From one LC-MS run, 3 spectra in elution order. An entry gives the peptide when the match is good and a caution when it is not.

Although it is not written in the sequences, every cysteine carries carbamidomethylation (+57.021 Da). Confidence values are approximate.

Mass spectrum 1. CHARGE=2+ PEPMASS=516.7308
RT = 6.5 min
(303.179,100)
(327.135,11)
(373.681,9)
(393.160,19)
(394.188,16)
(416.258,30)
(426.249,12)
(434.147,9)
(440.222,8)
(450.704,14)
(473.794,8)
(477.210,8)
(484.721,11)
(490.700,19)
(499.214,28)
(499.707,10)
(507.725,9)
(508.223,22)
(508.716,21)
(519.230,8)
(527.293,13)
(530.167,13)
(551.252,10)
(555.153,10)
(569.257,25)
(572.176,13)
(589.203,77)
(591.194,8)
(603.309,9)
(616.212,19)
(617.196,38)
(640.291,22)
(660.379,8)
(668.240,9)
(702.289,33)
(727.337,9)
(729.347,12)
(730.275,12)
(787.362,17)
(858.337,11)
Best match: NMFAEIQR, carrying an aluminium ion in place of three protons (+23.958 Da) at an undetermined site - good, 90%
Protein: Beta-xylanase (Cthe_0912, A3DDW7)
Peak labels: y2 at 303.18, b3 at 393.16, y6(2+) at 394.19, y3 at 416.26, y7-H2O(2+) at 450.70, p-H2O(2+) at 507.73, p-NH3(2+) at 508.22, y4-H2O at 551.25, y4 at 569.26, a5 at 589.20, b5 at 617.20, y5 at 640.29, b6 at 730.28, y6 at 787.36, b7 at 858.34

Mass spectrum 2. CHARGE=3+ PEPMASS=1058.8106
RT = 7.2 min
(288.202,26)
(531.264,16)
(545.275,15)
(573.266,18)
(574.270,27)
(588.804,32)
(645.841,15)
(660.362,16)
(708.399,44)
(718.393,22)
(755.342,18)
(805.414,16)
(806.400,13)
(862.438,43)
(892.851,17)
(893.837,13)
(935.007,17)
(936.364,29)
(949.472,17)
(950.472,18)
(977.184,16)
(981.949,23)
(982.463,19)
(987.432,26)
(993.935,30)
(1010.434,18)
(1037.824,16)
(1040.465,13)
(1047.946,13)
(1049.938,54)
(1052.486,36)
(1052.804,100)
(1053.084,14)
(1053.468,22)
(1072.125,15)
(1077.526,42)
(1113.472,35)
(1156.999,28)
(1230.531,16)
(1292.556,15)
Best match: EFN[+0.9840]SITCEN[+0.9840]EM[+15.9949]KPDATLVQSGSTNTNIR - speculative, 35%; or EFNSITCEN[+0.9840]EM[+15.9949]KPDATLVQSGSTNTNIR selected as M+1 - speculative, 5%
The extra dalton could be deamidation or an isotope peak.
Peak labels under the best match: y2 at 288.20, y11(2+) at 588.80, y6 at 718.39, y7 at 805.41, y8 at 862.44, b15(2+) at 892.85, y9 at 949.47, y9 iso1 at 950.47, p-H2O(3+) at 1052.80, y10 at 1077.53, b19(2+) at 1113.47, b20(2+) at 1157.00

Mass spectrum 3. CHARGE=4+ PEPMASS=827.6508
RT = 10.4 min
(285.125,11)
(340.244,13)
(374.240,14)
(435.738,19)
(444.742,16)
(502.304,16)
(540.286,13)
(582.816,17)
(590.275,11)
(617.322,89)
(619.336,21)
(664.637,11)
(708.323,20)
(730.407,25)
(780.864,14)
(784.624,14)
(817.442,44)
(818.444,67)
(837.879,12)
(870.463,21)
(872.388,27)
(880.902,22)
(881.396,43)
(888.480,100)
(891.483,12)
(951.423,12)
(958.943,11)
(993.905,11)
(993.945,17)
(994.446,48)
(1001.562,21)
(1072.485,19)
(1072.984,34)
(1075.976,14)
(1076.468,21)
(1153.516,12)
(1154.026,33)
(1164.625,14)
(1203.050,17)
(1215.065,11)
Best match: GVPIDGVGFQCHFIN[+0.9840]GMSPEYLASIDQNIK - tentative, 40%; or GVPIDGVGFQCHFINGMSPEYLASIDQNIK selected as M+1 - speculative, 30%; or GVPIDGVGFQ[+0.9840]CHFINGMSPEYLASIDQNIK - speculative, 15%
Protein: Endo-1,4-beta-xylanase Z (xynZ, P10478)
Peak labels under the best match: y3 at 374.24, y8-H2O(2+) at 435.74, y8(2+) at 444.74, y4 at 502.30, y10(2+) at 582.82, y5 at 617.32, y6 at 730.41, y7 at 817.44, y8-H2O at 870.46, y8 at 888.48, y9 at 1001.56, b20(2+) at 1072.49, b20(2+) iso1 at 1072.98, y10 at 1164.63

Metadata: Source organism: Acetivibrio thermocellus DSM 2360. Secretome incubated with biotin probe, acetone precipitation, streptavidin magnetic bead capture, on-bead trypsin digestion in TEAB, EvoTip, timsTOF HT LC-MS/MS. The proteins had been digested by trypsin. Instrument | timsTOF HT.